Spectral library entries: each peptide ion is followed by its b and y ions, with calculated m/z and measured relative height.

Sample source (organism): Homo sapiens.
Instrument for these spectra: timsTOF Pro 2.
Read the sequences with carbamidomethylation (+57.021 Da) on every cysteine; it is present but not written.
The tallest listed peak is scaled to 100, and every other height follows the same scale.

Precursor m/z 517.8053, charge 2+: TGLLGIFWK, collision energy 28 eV
272.160 69 b3+
333.192 100 y2+
442.266 99 b5+
593.345 55 y4+
650.366 35 y5+
763.450 65 y6+
876.534 41 y7+
933.556 39 y8+

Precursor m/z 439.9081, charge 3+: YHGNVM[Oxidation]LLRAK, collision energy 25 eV
301.130 67 b2+
358.151 21 b3+
374.231 90 y6++
374.251 55 y3+
423.765 93 y7++
472.194 54 b4+
480.787 59 y8++
487.335 100 y4+
509.297 60 y9++
571.262 43 b5+
577.827 76 y10++
600.419 68 y5+
718.298 48 b6+
747.455 45 y6+
831.382 85 b7+

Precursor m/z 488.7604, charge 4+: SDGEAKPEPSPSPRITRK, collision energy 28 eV
260.088 50 b3+
477.796 59 y8++
517.346 28 y4+
521.312 57 y9++
569.838 100 y10++
682.886 49 y12++
746.933 57 y13++
782.452 36 y14++
911.411 23 b9+
998.443 28 b10+
1138.669 23 y10+

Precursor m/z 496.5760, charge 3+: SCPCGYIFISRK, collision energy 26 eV
248.070 38 b2+
390.246 53 y3+
492.287 71 y8++
503.330 62 y4+
562.175 37 b5+
620.829 100 y10++
650.398 91 y5+
763.482 36 y6+
926.546 22 y7+
983.567 41 y8+
1143.598 40 y9+

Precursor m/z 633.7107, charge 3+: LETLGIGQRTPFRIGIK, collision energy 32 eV
243.134 31 b2+
344.182 27 b3+
457.266 21 b4+
535.304 45 b10++
627.371 27 b6+
636.880 21 y11++
657.364 43 b12++
684.393 9 b7+
693.422 34 y12++
721.933 68 y13++
778.475 61 y14++
812.451 28 b8+
820.468 25 b15++
828.999 100 y15++
830.525 28 y7+
877.010 37 b16++
893.520 61 y16++
931.572 35 y8+
1215.732 31 y10+

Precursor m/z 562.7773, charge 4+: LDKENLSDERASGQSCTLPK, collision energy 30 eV
244.166 67 y2+
300.653 98 b5++
357.213 48 b3+
357.250 69 y3+
458.225 85 b8++
458.297 61 y4+
486.256 48 b4+
522.746 77 b9++
524.758 58 y10++
600.299 100 b5+
600.796 75 b10++
602.809 82 y11++
618.328 57 y5+
667.330 76 y12++
705.360 49 y6+
708.342 54 b13++
713.383 31 b6+
724.844 90 y13++
768.360 81 y14++
772.371 49 b14++
800.415 58 b7+
815.887 49 b15++
824.902 63 y15++
881.923 27 y16++
946.444 55 y17++

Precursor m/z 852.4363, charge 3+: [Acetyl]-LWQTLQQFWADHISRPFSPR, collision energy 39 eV
480.275 54 y8++
571.287 37 b4+
606.318 100 y10++
641.836 32 y11++
759.426 25 y6+
846.458 43 y7+
855.425 11 b13++
940.489 22 b7+
1096.601 44 y9+
1142.568 39 b18++
1200.603 52 y19++
1211.628 22 y10+
1273.636 19 b9+
1282.665 23 y11+
1344.674 17 b10+
1615.813 4 y13+

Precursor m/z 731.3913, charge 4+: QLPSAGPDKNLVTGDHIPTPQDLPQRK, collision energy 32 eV
242.150 48 b2+
264.666 36 y4++
426.235 49 b4+
491.277 97 y8++
497.272 36 b5+
528.325 64 y4+
554.293 18 b6+
561.301 64 b11++
590.328 100 y10++
610.835 57 b12++
641.409 40 y5+
646.870 64 y11++
715.399 47 y12++
756.436 53 y6+
801.423 81 y14++
815.913 52 b16++
851.947 57 y15++
894.468 89 b9+
901.481 43 y16++
981.548 18 y8+
1015.045 37 y18++
1141.574 64 b22++
1179.648 49 y10+
1220.663 38 b12+
1292.732 31 y11+

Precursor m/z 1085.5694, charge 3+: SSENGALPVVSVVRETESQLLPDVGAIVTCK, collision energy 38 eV
408.191 61 y3+
418.157 80 b4+
475.178 64 b5+
546.215 100 b6+
659.299 43 b7+
847.471 63 y8+
1042.037 49 b20++
1059.550 33 y10+
1098.579 85 b21++
1172.634 63 y11+
1200.644 65 y22++

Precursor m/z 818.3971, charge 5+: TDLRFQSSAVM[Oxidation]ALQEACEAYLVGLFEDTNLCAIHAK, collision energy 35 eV
355.209 50 y3+
486.267 19 b4+
553.285 55 b10++
571.785 55 y10++
626.803 45 b11++
633.336 36 b5+
636.306 62 y11++
662.322 55 b12++
699.361 76 y6+
709.840 65 y12++
761.394 33 b6+
766.382 41 y13++
782.893 51 b14++
794.893 52 y14++
812.445 29 y7+
844.427 54 y15++
847.414 34 b15++
848.426 50 b7+
882.933 53 b16++
900.969 36 y16++
926.488 18 y8+
935.458 45 b8+
962.948 44 b17++
982.501 19 y17++
1006.495 100 b9+
1018.020 65 y18++
1027.469 57 b18++
1027.535 37 y9+
1062.988 88 b19++
1082.541 55 y19++
1105.564 59 b10+
1142.562 35 y10+
1144.520 64 b20++
1162.556 66 y20++
1198.075 77 y21++
1201.062 71 b21++
1252.599 16 b11+
1262.596 36 y22++
1271.605 27 y11+
1326.625 45 y23++
1418.673 28 y12+
1418.686 20 y25++
1436.720 27 b13+
1588.779 49 y14+

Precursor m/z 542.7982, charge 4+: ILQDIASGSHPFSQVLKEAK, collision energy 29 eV
218.150 95 y2+
347.193 87 y3+
475.287 68 y4+
525.303 100 y9++
573.830 52 y10++
588.372 68 y5+
714.386 82 y13++
741.373 8 b14++
757.902 91 y14++
793.420 96 y15++
847.449 43 b16++
849.962 55 y16++
885.468 18 b9+
907.476 71 y17++
911.497 50 b17++
976.018 52 b18++
1146.652 27 y10+

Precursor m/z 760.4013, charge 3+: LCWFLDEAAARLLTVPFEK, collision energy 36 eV
274.122 31 b2+
276.155 6 y2+
423.224 2 y3+
460.201 20 b3+
520.277 44 y4+
551.835 4 y9++
587.353 2 y10++
607.270 8 b4+
619.345 5 y5+
622.872 11 y11++
658.390 6 y12++
667.322 2 b11++
720.354 5 b5+
720.393 6 y6+
722.912 5 y13++
723.864 3 b12++
780.406 2 b13++
780.425 31 y14++
830.929 4 b14++
833.477 5 y7+
835.381 2 b6+
836.967 38 y15++
910.501 56 y16++
946.561 2 y8+
964.423 1 b7+
1002.524 3 b17++
1003.541 100 y17++
1035.460 2 b8+
1067.046 2 b18++
1083.556 18 y18++
1102.662 2 y9+
1106.498 2 b9+
1173.699 2 y10+
1177.535 2 b10+
1244.736 3 y11+
1315.773 2 y12+
1444.816 3 y13+
1559.804 2 b13+
1559.843 2 y14+
1660.852 3 b14+
1672.927 1 y15+